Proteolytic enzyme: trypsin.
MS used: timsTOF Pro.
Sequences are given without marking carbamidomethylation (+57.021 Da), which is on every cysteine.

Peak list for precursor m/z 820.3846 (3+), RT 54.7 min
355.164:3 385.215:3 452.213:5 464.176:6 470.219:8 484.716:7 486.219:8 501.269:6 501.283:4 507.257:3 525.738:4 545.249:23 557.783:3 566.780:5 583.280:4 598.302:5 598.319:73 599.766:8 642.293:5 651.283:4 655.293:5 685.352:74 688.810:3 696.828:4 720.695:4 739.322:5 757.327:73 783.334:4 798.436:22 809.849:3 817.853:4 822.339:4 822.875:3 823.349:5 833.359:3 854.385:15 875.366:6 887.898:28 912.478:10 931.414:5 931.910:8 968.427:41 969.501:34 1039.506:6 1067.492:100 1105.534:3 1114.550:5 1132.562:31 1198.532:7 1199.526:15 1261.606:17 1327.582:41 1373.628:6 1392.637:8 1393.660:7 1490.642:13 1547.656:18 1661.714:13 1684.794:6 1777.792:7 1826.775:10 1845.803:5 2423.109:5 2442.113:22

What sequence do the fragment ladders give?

The precursor is at m/z 820.3846, its charge is 3+, and its neutral mass is 2458.132 Da.

y ions, from the C-terminus, starting at water plus a proton (19.018):
y? 501.269: +482.251 = a stretch of undetermined residues
y? 598.319: +97.050 = P
y? 685.352: +87.033 = S
y? 798.436: +113.084 = L/I
y? 912.478: +114.042 = N
y? 969.501: +57.023 = G
y? 1132.562: +163.061 = Y
y? 1261.606: +129.044 = E
y? 1392.637: +131.031 = M
From: last y ion; to: whole peptide (MH+); difference: 1066.50 = a stretch of undetermined residues

The b-ion series, read from the N-terminus, with a start of 1.007 (one proton):
b? 385.215: +384.208 = a stretch of undetermined residues
b? 545.249: +160.034 = C(+57.02)
b? 642.293: +97.044 = P
b? 757.327: +115.034 = D
b? 854.385: +97.058 = P
b? 968.427: +114.042 = N
b? 1067.492: +99.065 = V
b? 1198.532: +131.040 = M
b? 1327.582: +129.050 = E
b? 1490.642: +163.060 = Y
b? 1547.656: +57.014 = G
b? 1661.714: +114.058 = N

So far the sequence reads [384.208 Da]CPDPNVMEYGNLSP[482.251 Da], with masses in place of the unread parts. Mass does not tell L from I, so L stands for either.

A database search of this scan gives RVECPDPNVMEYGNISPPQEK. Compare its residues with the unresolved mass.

RVE accounts for the 384.208 gap (calc. 384.212).
PQEK accounts for the 482.251 gap (calc. 482.249).
Peptide mass: 2458.126 Da (calculated).

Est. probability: 99%
Fragment ions: 355.16 -> PQE internal, 385.22 -> b3, 452.21 -> PPQE internal, 464.18 -> EYGN internal, 484.72 -> b8++, 501.27 -> y4, 525.74 -> b9-NH3++, 545.25 -> b4, 557.78 -> y10-H2O++, 566.78 -> y10++, 598.32 -> y5, 599.77 -> b10++, 642.29 -> b5, 655.29 -> b11-H2O++, 685.35 -> y6, 696.83 -> y12++, 739.32 -> b6-H2O, 757.33 -> b6, 798.44 -> y7, 822.34 -> b14-H2O++, 854.39 -> b7, 887.90 -> b15++, 912.48 -> y8, 931.41 -> b16++, 931.91 -> b16++ isotope, 968.43 -> b8, 969.50 -> y9, 1067.49 -> b9, 1114.55 -> y10-H2O, 1132.56 -> y10, 1198.53 -> b10, 1261.61 -> y11, 1327.58 -> b11, 1392.64 -> y12, 1490.64 -> b12, 1547.66 -> b13, 1661.71 -> b14, 1684.79 -> y15-H2O